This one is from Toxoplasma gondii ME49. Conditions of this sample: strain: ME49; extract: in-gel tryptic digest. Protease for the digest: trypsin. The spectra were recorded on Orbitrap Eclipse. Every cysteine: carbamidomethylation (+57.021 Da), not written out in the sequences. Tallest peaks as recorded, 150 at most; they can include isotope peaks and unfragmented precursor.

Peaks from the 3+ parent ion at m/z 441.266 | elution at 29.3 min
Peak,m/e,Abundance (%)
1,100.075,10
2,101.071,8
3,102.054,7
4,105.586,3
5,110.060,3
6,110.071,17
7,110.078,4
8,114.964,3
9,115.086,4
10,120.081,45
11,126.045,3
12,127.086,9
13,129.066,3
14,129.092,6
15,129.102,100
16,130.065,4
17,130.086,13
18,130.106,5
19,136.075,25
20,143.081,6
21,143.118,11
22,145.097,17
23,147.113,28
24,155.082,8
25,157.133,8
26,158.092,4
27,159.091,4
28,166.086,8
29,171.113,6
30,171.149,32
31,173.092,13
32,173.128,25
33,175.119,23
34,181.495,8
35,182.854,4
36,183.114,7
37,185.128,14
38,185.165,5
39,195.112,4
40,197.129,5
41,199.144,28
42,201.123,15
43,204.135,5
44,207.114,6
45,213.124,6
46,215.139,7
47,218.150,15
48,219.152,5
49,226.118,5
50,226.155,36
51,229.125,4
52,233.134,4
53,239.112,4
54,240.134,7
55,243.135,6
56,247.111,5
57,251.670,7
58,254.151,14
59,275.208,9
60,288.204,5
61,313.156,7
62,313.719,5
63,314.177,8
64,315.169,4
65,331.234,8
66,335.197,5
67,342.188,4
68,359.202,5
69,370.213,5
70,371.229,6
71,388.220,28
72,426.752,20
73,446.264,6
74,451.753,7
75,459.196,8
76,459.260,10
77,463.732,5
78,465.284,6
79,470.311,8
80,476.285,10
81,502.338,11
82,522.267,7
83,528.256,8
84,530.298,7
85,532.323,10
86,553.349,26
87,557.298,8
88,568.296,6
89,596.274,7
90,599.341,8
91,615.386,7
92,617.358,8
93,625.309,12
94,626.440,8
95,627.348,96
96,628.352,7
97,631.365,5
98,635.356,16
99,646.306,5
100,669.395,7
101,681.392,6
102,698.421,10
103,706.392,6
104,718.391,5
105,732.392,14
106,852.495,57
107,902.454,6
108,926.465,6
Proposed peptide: ATVVVPKPAAPSGK
How sure: 0.99
Mods: none | Calculated monoisotopic mass: 1320.7765 Da | Matched intensity: 38% | Bond coverage: 9 of 13 | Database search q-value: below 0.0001 | Protein match: Microneme protein, putative (TGME49_208730, S8GKM2) | Species: Toxoplasma gondii | Neutral mass: 1320.776 Da
Interpreted peaks: 129.10 y(1)-H2O, 130.09 y(1)-NH3, 130.11 y(1)-H2O isotope, 145.10 a(2), 147.11 y(1), 155.08 b(2)-H2O, 173.09 b(2), 204.14 y(2), 240.13 PAA internal, 254.15 b(3)-H2O, 314.18 y(7)++, 370.21 y(4)-H2O, 371.23 b(4), 388.22 y(4), 426.75 y(9)++, 459.26 y(5), 465.28 PKPAA internal, 476.29 y(10)++, 530.30 y(6), 627.35 y(7), 628.35 y(7) isotope, 852.50 y(9)